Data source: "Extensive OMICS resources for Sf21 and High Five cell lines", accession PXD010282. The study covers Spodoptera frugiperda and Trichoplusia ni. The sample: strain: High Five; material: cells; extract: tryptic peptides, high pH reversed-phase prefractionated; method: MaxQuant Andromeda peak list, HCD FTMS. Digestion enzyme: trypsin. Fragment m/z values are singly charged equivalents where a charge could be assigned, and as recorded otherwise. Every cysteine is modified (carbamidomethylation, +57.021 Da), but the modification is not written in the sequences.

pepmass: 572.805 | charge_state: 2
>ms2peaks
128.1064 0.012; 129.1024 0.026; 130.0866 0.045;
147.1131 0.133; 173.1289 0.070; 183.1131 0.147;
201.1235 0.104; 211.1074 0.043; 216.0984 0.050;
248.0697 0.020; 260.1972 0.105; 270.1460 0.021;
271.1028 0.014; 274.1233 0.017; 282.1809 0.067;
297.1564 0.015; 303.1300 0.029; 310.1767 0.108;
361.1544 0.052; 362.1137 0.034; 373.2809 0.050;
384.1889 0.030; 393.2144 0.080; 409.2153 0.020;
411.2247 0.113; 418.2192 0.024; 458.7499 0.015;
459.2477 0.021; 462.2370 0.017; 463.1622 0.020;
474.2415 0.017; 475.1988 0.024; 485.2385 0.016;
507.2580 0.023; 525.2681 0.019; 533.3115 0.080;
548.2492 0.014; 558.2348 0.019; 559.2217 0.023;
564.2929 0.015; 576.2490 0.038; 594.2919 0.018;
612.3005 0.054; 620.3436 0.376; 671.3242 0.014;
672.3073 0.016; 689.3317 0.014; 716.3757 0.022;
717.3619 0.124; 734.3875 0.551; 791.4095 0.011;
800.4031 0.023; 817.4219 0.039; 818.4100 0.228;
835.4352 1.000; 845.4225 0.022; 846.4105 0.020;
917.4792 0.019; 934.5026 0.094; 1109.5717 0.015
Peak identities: 147.1131 is y(1) | 260.1972 is y(2) | 373.2809 is y(3) | 533.3115 is y(4) | 620.3436 is y(5) | 734.3875 is y(6) | 835.4352 is y(7) | 418.2192 is y(7)++ | 934.5026 is y(8) | 211.1074 is b(2) | 310.1767 is b(3) | 411.2247 is b(4) | 525.2681 is b(5) | 612.3005 is b(6) | 129.1024 is y(1)-H2O | 130.0866 is y(1)-NH3 | 716.3757 is y(6)-H2O | 717.3619 is y(6)-NH3 | 817.4219 is y(7)-H2O | 818.4100 is y(7)-NH3 | 409.2153 is y(7)-H2O++ | 917.4792 is y(8)-NH3 | 458.7499 is y(8)-H2O++ | 393.2144 is b(4)-H2O | 507.2580 is b(5)-H2O | 594.2919 is b(6)-H2O | 183.1131 is a(2) | 282.1809 is a(3) | 564.2929 is prec-NH3++ | 173.1289 is int(VT-CO) | 201.1235 is int(VT) | 216.0984 is int(TN) | 248.0697 is int(SC) | 274.1233 is int(CL) | 303.1300 is int(TNS) | 361.1544 is int(SCL) | 362.1137 is int(NSC) | 463.1622 is int(TNSC) | 474.2415 is int(SCLL) | 475.1988 is int(NSCL)
Likeliest peptide: (pyro)-QVVTNSCLLK (0.99)
Modifications: cyclisation to pyroglutamate on the N-terminus
Elemental formula: C49H85N13O16S
Explained intensity: 92%
Neutral mass: 1143.595 Da
Residues whose order the peaks leave open: Q1-V2